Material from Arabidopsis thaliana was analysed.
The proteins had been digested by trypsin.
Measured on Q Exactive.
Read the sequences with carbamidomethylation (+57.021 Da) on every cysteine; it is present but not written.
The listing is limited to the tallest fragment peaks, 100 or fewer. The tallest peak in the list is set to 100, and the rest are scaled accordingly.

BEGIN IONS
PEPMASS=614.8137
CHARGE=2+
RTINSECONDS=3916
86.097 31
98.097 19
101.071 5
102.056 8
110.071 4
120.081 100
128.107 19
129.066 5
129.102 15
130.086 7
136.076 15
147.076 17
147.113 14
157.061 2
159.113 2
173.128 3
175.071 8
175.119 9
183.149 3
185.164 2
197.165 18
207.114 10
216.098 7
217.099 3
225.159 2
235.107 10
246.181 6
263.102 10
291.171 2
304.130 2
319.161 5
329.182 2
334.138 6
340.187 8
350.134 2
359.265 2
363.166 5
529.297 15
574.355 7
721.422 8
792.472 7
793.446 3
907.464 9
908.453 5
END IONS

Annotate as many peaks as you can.
147.113 → y1 +K
246.181 → y2 +V
359.265 → y3 +I
574.355 → y5 +SQ
721.422 → y6 +F
175.071 → b2 +SS
129.102 → y1-H2O
130.086 → y1-NH3
157.061 → b2-H2O
304.130 → b3-H2O
147.076 → a2
207.114 → int SF-CO
216.098 → int SQ
217.099 → int SF-H2O
235.107 → int SF
263.102 → int FD
329.182 → int SQI
334.138 → int FDA
350.134 → int SFD
363.166 → int FSQ
86.097 → immonium L/I
101.071 → immonium Q
120.081 → immonium F

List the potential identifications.
SSFDAFSQIVK, 0.99

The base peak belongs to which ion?
The ion immonium F gives the peak at m/z 120.081; it corresponds to the immonium ion of phenylalanine.

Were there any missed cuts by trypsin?
Zero missed sites.